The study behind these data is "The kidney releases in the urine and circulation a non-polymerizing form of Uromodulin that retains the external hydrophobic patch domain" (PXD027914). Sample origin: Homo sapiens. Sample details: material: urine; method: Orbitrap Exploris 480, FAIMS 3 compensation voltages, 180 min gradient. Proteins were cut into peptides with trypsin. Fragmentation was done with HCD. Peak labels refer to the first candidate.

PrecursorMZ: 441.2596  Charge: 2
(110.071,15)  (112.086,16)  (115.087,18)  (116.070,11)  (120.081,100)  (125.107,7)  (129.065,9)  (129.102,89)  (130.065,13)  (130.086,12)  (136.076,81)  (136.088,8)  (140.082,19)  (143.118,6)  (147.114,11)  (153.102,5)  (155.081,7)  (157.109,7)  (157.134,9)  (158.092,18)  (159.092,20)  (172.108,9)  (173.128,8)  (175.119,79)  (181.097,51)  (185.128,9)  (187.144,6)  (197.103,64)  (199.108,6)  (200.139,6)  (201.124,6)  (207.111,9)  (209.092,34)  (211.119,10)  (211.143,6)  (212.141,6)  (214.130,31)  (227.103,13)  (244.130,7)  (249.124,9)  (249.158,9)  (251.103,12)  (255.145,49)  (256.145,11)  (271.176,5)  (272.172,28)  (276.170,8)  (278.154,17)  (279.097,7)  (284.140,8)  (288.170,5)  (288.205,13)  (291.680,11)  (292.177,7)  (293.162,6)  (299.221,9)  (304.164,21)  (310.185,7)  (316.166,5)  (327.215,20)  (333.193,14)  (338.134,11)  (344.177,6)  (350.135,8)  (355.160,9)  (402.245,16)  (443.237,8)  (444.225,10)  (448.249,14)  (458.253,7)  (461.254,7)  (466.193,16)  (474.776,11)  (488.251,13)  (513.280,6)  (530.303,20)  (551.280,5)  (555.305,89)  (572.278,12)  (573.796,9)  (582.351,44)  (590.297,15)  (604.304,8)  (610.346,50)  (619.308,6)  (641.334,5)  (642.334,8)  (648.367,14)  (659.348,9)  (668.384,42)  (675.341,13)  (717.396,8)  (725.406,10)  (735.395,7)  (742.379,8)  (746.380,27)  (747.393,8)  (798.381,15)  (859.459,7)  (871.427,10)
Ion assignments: 175.119 -> y1 +R, 272.172 -> y2 +P, 458.253 -> y3 +W, 555.305 -> y4 +P, 278.154 -> y4^2, 668.384 -> y5 +L, 214.130 -> b2 +GR, 327.215 -> b3 +L, 610.346 -> b5 +PW, 157.109 -> y1-H2O, 158.092 -> y1-NH3, 255.145 -> y2-NH3, 197.103 -> b2-NH3, 310.185 -> b3-NH3, 299.221 -> a3, 582.351 -> a5, 112.086 -> immonium R-NH3, 159.092 -> immonium W
Ranked matches:
- GRLPWPR - very strong, 98%
Mods: none
Precursor error: +1.7 ppm
Bond coverage: 5 of 6
Protein match: Glutathione hydrolase 6 (GGT6, Q6P531)
Residues: 194-200
Precursor neutral mass: 880.505 Da
Stretches of unproven order: G1-R2